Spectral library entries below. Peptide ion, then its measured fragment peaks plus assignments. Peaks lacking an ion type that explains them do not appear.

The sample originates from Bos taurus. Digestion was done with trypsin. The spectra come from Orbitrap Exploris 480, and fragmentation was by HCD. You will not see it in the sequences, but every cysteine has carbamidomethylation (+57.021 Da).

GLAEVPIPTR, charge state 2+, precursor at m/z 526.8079
143.118 | 0.280 a2; 157.134 | 0.045 internal LA-CO; 169.133 | 0.048 internal VP-CO; 171.113 | 0.213 b2; 173.092 | 0.058 internal AE-CO; 175.119 | 0.181 y1; 183.149 | 0.417 internal PI-CO; 185.128 | 0.047 internal LA;
197.128 | 0.302 internal VP; 201.087 | 0.235 internal AE; 211.144 | 0.194 internal PI; 242.150 | 0.166 b3; 283.668 | 0.260 y5-NH3(2+); 300.156 | 0.047 internal AEV; 343.197 | 0.063 a4; 356.193 | 0.098 y3-NH3;
371.192 | 0.081 b4; 373.219 | 0.137 y3; 469.277 | 0.109 y4-NH3; 566.330 | 1.000 y5-NH3; 583.356 | 0.891 y5; 682.424 | 0.154 y6; 811.468 | 0.102 y7; 882.505 | 0.125 y8
Conf.: confident